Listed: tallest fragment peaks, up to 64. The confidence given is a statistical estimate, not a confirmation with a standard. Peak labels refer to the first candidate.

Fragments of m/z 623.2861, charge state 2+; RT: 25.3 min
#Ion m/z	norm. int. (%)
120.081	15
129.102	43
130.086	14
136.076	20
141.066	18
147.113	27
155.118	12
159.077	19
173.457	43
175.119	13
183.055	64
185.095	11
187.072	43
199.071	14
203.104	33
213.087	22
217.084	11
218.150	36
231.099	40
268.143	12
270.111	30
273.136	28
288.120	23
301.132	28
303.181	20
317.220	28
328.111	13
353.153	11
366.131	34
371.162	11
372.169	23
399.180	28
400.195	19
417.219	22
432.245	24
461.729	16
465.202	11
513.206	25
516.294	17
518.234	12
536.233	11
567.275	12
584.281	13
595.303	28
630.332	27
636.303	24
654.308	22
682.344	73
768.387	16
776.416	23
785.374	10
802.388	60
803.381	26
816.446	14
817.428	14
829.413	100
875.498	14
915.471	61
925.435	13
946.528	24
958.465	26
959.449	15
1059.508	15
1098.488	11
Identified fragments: 147.113 (y(1) +K), 218.150 (y(2) +A), 317.220 (y(3) +V), 432.245 (y(4) +D), 595.303 (y(5) +Y), 682.344 (y(6) +S), 829.413 (y(7) +F), 958.465 (y(8) +E), 1059.508 (y(9) +T), 187.072 (b(2) +AD), 288.120 (b(3) +T), 129.102 (y(1)-H2O), 130.086 (y(1)-NH3), 270.111 (b(3)-H2O), 159.077 (a(2)), 366.131 (int. SYD), 465.202 (int. TEFS), 120.081 (immonium F), 136.076 (immonium Y)
Candidate: ADTEFSYDVAK, probability 0.99
Elemental formula: C55H80N12O21 | Neutral mass: 1244.558 Da | Order not fixed by the main ion series: A1-D2

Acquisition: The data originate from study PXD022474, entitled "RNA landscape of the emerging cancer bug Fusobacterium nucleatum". The origin of the sample is Fusobacterium nucleatum subsp. nucleatum ATCC 23726. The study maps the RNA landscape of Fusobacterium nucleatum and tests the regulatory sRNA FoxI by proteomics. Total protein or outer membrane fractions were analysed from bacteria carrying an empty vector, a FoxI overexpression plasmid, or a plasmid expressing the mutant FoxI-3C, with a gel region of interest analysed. The sample: strain: ATCC 23726. Protein cleavage by trypsin. Data were collected with HCD fragmentation on Orbitrap Fusion.